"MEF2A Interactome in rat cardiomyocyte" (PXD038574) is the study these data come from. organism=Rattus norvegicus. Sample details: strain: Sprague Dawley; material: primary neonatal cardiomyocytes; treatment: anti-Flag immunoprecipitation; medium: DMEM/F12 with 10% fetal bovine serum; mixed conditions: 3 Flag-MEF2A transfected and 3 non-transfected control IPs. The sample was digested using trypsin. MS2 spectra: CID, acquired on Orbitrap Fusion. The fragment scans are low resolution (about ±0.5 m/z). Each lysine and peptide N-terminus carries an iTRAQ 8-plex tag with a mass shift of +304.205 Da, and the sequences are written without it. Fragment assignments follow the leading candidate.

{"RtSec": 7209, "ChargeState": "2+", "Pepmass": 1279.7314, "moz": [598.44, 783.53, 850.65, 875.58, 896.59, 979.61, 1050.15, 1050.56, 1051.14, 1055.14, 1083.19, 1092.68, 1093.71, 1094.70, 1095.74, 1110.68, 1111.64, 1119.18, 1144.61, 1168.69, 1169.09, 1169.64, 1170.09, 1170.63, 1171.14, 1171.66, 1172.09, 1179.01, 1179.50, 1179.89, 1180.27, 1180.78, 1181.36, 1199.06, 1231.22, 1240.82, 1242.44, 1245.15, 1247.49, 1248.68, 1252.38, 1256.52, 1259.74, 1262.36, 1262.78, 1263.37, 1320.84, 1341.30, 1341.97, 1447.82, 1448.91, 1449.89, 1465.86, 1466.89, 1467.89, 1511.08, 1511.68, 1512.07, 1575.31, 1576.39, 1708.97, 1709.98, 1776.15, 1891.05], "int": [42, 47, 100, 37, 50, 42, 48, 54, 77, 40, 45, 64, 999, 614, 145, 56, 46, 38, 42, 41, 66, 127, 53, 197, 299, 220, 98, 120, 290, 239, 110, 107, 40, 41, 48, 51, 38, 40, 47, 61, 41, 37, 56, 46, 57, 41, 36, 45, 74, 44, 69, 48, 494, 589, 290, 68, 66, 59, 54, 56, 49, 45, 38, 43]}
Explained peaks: 598.44 (y2) | 783.53 (y4) | 850.65 (b2) | 896.59 (y5) | 1092.68 (y7-H2O) | 1093.71 (b5) | 1094.70 (b5 isotope) | 1110.68 (y7) | 1111.64 (y7 isotope) | 1447.82 (y10-H2O) | 1465.86 (y10) | 1708.97 (y13) | 1709.98 (y13 isotope) | 1776.15 (b11)
Leading candidate: LKGADPEETILNAFK
P(correct): 0.90
Close rivals: n/a
Modified residues: only the fixed ones
Chemical formula: C95[13C]21H192N27[15N]3O33
Precursor mass error: -15.7 ppm
Intensity explained: 36%
Cleavages seen: 6 of 14
Protein match: Myosin regulatory light chain 2, ventricular/cardiac muscle isoform (Myl2, P08733)
Taxon: Rattus norvegicus
Precursor neutral mass: 2557.448 Da
Order not shown by the fragments: L1-K2, G3-D5, P6-E8, T9-I10, N12-A13, F14-K15